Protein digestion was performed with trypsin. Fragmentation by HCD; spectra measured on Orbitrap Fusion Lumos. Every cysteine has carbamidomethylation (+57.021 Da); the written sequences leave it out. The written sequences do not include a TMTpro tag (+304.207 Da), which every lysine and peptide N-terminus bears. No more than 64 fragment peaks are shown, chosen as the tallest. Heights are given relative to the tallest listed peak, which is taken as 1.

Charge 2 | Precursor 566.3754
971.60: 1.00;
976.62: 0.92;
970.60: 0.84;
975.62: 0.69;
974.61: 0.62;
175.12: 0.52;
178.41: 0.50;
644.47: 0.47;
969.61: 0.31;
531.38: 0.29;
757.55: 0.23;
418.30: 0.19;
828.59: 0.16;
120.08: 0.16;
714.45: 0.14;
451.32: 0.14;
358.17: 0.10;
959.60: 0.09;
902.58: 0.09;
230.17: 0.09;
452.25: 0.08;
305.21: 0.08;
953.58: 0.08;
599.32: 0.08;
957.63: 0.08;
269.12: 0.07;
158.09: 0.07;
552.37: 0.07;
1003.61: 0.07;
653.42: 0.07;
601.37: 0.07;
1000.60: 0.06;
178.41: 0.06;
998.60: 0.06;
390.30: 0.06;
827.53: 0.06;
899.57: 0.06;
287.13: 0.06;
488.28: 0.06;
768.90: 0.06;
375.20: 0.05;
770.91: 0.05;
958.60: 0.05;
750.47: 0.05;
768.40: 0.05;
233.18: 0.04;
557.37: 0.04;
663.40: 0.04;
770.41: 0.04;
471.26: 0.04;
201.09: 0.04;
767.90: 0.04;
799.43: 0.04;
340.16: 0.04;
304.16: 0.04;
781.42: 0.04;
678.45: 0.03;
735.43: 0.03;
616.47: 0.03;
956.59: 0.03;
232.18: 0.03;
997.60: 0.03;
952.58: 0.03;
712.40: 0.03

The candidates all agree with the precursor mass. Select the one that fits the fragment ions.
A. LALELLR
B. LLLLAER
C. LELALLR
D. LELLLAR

Answer: B
Compare the matched b and y ions: 4 for A, 12 for B, 4 for C and 4 for D.

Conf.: secure, 99%
Assigned peaks: y1 = 175.12; y2 = 304.16; y3 = 375.20; y4 = 488.28; y5 = 601.37; y6 = 714.45; b1 = 418.30; b2 = 531.38; b3 = 644.47; b4 = 757.55; b5 = 828.59; b6 = 957.63; y1-NH3 = 158.09; y2-NH3 = 287.13; y3-NH3 = 358.17; y4-NH3 = 471.26; a1 = 390.30; a3 = 616.47; parent-H2O(2+) = 557.37; cleaved tag = 305.21
Probably mixed in: M(ox)FLSFPTTK/3 at m/z 565.99, with y1 = 451.32; y2 = 552.37; b2 = 599.32; y3 = 653.42; b3 = 712.40; y4 = 750.47; b4 = 799.43